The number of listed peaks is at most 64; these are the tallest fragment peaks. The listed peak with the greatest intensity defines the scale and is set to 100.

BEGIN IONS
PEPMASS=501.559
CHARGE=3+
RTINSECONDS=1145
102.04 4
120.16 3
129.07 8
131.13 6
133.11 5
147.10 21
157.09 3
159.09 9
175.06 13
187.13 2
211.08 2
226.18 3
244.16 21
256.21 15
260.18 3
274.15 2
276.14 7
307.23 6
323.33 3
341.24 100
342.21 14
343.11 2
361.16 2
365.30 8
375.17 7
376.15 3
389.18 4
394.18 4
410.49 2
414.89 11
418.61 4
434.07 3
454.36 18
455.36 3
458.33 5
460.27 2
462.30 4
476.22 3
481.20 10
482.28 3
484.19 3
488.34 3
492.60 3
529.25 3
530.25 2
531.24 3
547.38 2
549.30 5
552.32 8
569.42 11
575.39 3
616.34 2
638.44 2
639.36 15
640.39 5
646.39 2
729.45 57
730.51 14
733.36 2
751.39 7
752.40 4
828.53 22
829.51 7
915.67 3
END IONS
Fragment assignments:
- F immonium, 120.16
- a1, 133.11
- y1, 147.10
- y2, 307.23
- y3, 394.18
- y4, 481.20
- y4 iso1, 482.28
- b4-H2O, 529.25
- b4, 547.38
- y5, 552.32
- y6, 639.36
- y6 iso1, 640.39
- b6-H2O, 733.36
- b6, 751.39
Likeliest peptide: C(cam)EKEFGISASSC(cam)K (99%)
Mods: carbamidomethylation on C1 and carbamidomethylation on C12 | Calculated monoisotopic mass: 1501.6541 Da | Matched intensity: 17% | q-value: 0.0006 | Observed mass: 1501.655 Da | Residues whose order the peaks leave open: C1-E4, F5-G6

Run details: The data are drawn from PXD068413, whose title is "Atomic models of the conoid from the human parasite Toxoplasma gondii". Source organism: Toxoplasma gondii. The peptides result from digestion with trypsin. Measured on Orbitrap Eclipse. Low-resolution MS/MS; allow 0.5 m/z on fragment masses.